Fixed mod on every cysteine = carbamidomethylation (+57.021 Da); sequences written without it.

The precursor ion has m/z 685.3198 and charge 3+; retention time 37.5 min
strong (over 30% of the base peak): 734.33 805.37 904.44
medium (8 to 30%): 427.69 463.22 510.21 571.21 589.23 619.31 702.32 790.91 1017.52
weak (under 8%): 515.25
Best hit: QMAEEITSM(+15.99)LVADGVSNDK (highly likely, 85%); else none of these (less likely, 15%)
Modified residues: oxidation on M9
Chemical formula: C83H140N22O34S2
Backbone bonds with an ion: 8 of 18
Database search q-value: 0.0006
Species: Arabidopsis thaliana
Order not shown by the fragments: Q1-E5, T7-M9, G14-V15, S16-K19
Fragment matches: 463.22 y4, 589.23 b5, 619.31 y6, 702.32 b6, 734.33 y7, 805.37 y8, 904.44 y9, 1017.52 y10

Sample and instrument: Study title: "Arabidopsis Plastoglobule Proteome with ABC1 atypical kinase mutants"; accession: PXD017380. In terms of species, the sample is from Arabidopsis thaliana. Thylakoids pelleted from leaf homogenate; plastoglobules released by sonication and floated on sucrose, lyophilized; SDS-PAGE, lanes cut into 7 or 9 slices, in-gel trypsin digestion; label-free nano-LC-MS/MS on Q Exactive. The peptides result from digestion with trypsin. Data were collected on Q Exactive.